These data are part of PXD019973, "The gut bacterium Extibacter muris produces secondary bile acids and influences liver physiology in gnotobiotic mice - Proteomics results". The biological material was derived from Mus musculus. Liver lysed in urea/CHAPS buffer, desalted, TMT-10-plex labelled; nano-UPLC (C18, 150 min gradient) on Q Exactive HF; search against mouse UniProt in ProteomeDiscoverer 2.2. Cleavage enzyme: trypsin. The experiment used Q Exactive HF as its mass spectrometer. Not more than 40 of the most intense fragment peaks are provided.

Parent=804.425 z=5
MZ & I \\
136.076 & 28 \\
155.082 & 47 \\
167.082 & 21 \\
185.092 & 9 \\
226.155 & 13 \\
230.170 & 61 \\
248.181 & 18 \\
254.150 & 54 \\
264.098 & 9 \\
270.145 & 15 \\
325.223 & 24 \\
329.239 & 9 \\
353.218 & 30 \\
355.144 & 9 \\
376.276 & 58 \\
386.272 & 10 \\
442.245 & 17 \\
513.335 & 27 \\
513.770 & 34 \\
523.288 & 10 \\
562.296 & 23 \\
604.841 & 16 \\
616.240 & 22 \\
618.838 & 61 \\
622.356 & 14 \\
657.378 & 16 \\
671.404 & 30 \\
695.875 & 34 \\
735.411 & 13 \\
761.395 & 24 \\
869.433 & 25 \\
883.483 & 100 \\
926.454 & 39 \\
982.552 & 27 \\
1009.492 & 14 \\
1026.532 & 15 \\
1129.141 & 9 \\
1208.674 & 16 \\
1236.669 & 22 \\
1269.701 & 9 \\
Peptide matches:
#1 (tmt)-RPHDYQPLPGMSENPSVYVPGVVSTVVPDSAHK(tmt) | 0.90
Modifications: a TMT 6/10/11-plex tag on the N-terminus and a TMT 6/10/11-plex tag on K33
Elemental formula: C174[13C]8H283N45[15N]2O53S
Share of listed intensity explained: 83%
Species: Mus musculus
Measured neutral mass: 4017.089 Da
Order taken from the database: P2-D4, Y5-Q6, P9-G10, S12-E13, P15-V23, S24-V26, P28-D29, S30-A31
Assignments:
ion	m/z
immonium Y	136.08
int(PG)	155.08
int(PS-H2O)	167.08
int(PS)	185.09
intact tag	230.17
int(VPG)	254.15
int(VPGV)	353.22
y1	376.28
b1	386.27
y6^2+	442.25
y2	513.34
b6^2+	513.77
b7^2+	562.30
int(PGMSEN)	616.24
b8^2+	618.84
y4	671.40
b10^2+	695.88
b4	735.41
b11^2+	761.40
b13^2+	869.43
y6	883.48
b14^2+	926.45
y7	982.55
b6	1026.53
a8	1208.67
b8	1236.67
y10	1269.70